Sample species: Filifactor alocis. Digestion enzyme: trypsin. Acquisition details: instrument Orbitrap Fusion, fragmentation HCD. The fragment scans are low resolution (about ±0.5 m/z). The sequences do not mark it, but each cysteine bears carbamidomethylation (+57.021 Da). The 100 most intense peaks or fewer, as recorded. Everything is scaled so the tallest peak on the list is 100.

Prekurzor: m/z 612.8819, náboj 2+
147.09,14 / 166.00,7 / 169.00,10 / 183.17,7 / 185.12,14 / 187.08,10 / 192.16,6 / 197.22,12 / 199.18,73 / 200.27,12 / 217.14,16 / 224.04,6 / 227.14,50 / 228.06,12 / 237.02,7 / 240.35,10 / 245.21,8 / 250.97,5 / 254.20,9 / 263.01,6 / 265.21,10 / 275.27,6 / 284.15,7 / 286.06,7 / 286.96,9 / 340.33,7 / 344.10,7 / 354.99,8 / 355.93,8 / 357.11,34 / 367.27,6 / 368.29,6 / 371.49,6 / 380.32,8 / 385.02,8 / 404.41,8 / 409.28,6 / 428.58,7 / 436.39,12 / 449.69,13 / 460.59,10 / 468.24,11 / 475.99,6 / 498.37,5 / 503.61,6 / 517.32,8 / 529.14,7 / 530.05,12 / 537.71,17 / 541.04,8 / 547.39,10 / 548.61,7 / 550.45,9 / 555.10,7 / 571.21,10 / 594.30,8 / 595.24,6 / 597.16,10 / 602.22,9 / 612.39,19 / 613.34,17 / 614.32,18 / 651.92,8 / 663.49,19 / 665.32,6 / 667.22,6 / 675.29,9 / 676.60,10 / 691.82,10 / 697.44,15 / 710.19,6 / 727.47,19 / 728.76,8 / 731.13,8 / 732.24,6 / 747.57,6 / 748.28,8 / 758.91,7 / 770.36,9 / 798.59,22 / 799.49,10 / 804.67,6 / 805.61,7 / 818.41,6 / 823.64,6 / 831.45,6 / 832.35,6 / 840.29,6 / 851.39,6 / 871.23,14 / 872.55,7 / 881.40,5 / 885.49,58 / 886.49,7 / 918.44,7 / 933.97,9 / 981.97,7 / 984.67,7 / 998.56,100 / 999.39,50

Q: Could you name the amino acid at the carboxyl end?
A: It is lysine (K).

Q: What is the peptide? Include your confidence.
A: IILSALQEPLK (near certain)

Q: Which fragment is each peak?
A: y1 (147.09), a2 (199.18), b2 (227.14), b3 (340.33), y3 (357.11), b4-H2O (409.28), y4-H2O (468.24), b5 (498.37), y6 (727.47), y7 (798.59), y7 iso1 (799.49), b8-NH3 (851.39), y8 (885.49), y8 iso1 (886.49), y9 (998.56), y9 iso1 (999.39)

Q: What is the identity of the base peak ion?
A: m/z 998.56 is labelled y9, which refers to the last 9 residues (LSALQEPLK), charge 1+.